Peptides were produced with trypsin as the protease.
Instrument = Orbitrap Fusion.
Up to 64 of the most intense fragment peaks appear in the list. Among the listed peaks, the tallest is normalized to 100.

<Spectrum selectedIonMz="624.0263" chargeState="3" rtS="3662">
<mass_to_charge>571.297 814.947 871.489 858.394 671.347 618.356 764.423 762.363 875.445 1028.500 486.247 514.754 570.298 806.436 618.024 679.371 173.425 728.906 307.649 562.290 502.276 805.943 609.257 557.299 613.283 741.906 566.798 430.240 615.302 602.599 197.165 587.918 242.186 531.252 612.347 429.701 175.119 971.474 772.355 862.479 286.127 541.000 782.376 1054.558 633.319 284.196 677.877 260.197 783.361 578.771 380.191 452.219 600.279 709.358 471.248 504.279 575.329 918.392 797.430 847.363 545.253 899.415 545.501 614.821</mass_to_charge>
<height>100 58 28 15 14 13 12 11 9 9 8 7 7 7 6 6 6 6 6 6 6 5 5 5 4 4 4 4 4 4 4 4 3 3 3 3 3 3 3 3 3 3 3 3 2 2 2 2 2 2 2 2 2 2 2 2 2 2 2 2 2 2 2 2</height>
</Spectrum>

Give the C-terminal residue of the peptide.
The residue is lysine (K).

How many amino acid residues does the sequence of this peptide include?
16 amino acid residues.

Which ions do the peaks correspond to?
y2 +IK at 260.197, y9 at 1054.558, y11++ +FR at 679.371, y12++ +V at 728.906, y13++ +A at 764.423, y14++ +T at 814.947, y15++ +L at 871.489, b2 +KL at 242.186, b12++ at 677.877, b13++ +Q at 741.906, b14++ +Q at 805.943, b15++ +I at 862.479, y14-NH3++ at 806.436, b14-NH3++ at 797.430, parent-H2O+++ at 618.024, parent-NH3+++ at 618.356

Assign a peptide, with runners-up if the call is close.
KLTAVFRPQNAQQQIK
Confidence: almost certain

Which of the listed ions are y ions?
y2, y9, y11, y12, y13, y14 and y15.

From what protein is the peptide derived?
Translation initiation factor IF-2 (infB, A0ABV2G4P3, Enterocloster citroniae), residues 113 to 128; it is shared, with other genes numbering 2.

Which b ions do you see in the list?
b2, b12, b13, b14 and b15.